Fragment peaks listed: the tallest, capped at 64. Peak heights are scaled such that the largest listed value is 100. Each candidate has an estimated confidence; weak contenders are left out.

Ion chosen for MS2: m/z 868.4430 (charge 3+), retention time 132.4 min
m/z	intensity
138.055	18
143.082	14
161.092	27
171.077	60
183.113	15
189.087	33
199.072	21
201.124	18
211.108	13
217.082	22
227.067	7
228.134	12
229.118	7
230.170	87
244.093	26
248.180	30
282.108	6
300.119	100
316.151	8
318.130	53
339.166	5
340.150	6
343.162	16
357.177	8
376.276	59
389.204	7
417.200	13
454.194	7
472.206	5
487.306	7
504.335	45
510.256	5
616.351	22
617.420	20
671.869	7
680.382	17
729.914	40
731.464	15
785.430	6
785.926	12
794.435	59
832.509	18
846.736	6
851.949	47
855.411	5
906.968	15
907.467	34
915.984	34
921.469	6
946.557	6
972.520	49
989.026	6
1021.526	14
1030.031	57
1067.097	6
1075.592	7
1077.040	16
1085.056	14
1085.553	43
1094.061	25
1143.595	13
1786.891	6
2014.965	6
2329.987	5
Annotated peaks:
y1 +K[TMT6plex]	376.276
y2 +Q	504.335
y3 +L	617.420
y4 +N	731.464
y5 +T	832.509
y6 +N	946.557
y7 +E	1075.592
y8++ +R	616.351
y9++ +Q	680.382
y10++ +V	729.914
y11++ +E	794.435
y12++ +D	851.949
y13++ +Q	915.984
y14++ +L	972.520
y15++ +D	1030.031
y16++ +Q	1094.061
y17++ +V	1143.595
b2 +TS	189.087
b3 +E	318.130
b4 +V	417.200
y2-NH3	487.306
y9-NH3++	671.869
y11-H2O++	785.430
y11-NH3++	785.926
y13-H2O++	906.968
y13-NH3++	907.467
y15-NH3++	1021.526
y16-H2O++	1085.056
y16-NH3++	1085.553
b2-H2O	171.077
b3-H2O	300.119
a2	161.092
a4	389.204
internal-SE-H2O	199.072
internal-EV-CO	201.124
internal-EV-H2O	211.108
internal-SE	217.082
internal-VQ	228.134
internal-EV	229.118
internal-QD	244.093
internal-SEV	316.151
internal-EVQ-H2O	339.166
internal-VQD	343.162
internal-EVQ	357.177
internal-EVQD	472.206
intact tag	230.170
Candidate peptides:
1. TSEVQDLQDEVQRENTNLQK[TMT6plex] (prob. 99%)
Monoisotopic mass: 2602.3037 Da; Bonds covered: 18 of 19; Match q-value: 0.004; Protein: Epidermal growth factor receptor substrate 15 (EPS15, P42566); Residues whose order the peaks leave open: T1-S2

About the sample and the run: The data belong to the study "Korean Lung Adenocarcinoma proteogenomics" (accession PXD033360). The sample material stems from Homo sapiens. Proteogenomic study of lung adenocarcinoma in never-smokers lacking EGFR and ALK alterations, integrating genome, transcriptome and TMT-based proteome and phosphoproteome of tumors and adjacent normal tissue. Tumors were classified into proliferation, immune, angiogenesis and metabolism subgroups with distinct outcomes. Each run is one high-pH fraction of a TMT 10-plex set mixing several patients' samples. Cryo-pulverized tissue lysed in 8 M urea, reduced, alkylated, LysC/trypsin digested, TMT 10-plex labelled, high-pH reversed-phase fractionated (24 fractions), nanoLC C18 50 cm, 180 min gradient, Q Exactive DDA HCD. The sample: material: lung tissue; clinical group: never-smoker lung adenocarcinoma without EGFR or ALK alteration; extract: tryptic peptides, high-pH reversed-phase fraction, global proteome; fraction: 1. Digested with trypsin. MS instrument: Q Exactive | fragmentation: HCD.